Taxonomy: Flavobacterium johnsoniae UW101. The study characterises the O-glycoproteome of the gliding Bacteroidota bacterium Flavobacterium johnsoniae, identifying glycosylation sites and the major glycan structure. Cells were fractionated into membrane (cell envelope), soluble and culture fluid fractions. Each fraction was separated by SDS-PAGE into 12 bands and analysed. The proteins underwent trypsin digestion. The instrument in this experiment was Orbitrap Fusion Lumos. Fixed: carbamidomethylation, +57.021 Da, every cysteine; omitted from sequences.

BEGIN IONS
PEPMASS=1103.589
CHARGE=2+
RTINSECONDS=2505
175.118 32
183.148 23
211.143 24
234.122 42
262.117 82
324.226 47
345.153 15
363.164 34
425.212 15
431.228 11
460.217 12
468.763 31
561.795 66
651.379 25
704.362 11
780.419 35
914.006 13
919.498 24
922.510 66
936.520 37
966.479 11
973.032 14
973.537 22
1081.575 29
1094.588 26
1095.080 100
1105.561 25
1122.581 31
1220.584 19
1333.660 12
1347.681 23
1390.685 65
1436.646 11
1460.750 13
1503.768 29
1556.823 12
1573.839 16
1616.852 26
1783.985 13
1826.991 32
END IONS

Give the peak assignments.
- 175.12: y(1)
- 425.21: y(3)
- 651.38: y(5)
- 780.42: y(6)
- 936.52: y(7)
- 1122.58: y(9)
- 561.80: y(9)(2+)
- 704.36: y(12)(2+)
- 922.51: y(16)(2+)
- 262.12: b(2)
- 363.16: b(3)
- 460.22: b(4)
- 919.50: y(7)-17
- 1105.56: y(9)-17
- 1220.58: y(10)-17
- 1333.66: y(11)-17
- 1390.69: y(12)-17
- 1503.77: y(13)-17
- 1616.85: y(14)-17
- 1826.99: y(16)-17
- 914.01: y(16)-17(2+)
- 345.15: b(3)-18
- 234.12: a(2)
- 1094.59: prec-18(2+)
- 1095.08: prec-17(2+)
- 183.15: int. PI-28
- 211.14: int. PI
- 324.23: int. PIL

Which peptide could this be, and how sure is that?
NFTPILIGLDADREIIYSR
Confidence in the match: firm

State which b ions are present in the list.
b2, b3 and b4.

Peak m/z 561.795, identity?
m/z 561.795 corresponds to y(9)(2+), i.e. the last 9 residues (ADREIIYSR), charge 2+.

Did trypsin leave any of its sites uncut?
1, located after R13.